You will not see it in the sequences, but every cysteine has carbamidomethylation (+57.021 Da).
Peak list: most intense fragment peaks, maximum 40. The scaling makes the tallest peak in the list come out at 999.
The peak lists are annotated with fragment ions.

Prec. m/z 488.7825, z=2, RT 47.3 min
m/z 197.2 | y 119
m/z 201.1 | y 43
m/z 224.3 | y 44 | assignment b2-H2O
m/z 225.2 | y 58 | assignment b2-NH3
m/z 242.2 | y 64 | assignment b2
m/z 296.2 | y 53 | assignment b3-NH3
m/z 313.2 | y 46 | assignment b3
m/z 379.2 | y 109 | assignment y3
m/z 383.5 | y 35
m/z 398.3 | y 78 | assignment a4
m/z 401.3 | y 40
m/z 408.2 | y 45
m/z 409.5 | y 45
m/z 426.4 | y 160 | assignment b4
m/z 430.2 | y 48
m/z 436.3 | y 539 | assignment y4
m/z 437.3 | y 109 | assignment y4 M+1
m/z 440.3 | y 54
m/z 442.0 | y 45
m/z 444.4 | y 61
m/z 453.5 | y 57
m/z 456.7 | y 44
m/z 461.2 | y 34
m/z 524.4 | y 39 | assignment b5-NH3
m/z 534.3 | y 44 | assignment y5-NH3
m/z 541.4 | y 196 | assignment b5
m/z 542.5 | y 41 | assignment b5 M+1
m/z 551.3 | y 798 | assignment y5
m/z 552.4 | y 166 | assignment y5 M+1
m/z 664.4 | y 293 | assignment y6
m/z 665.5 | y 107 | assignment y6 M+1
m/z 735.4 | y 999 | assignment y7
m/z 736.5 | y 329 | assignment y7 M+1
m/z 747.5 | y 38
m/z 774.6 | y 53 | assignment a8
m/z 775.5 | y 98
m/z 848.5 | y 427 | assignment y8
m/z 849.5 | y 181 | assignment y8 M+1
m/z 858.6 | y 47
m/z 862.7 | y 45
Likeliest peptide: KIAIN(deam)GFGR
Match confidence: 99%
Mods: deamidation on N5
Monoisotopic mass: 975.5502 Da
Precursor mass error: +0.3 ppm
Share of listed intensity explained: 85%
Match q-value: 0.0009
From protein: Glyceraldehyde-3-phosphate dehydrogenase (gap, Q602B4)
Protein positions: 3-11
Neutral mass: 975.550 Da
Order not shown by the fragments: F7-R9

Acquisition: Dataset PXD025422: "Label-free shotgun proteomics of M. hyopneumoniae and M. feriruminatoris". Organisms in this study: Mesomycoplasma hyopneumoniae 232 and Mycoplasma feriruminatoris. Experimental condition: strain: 232; material: cells; medium: Hayflick medium without glucose with 0.5% sodium pyruvate; time: 48 h growth. The digestion used trypsin. Spectra were acquired by CID fragmentation; the instrument was LTQ Orbitrap Velos. Expect fragment mass errors of up to 0.5 m/z.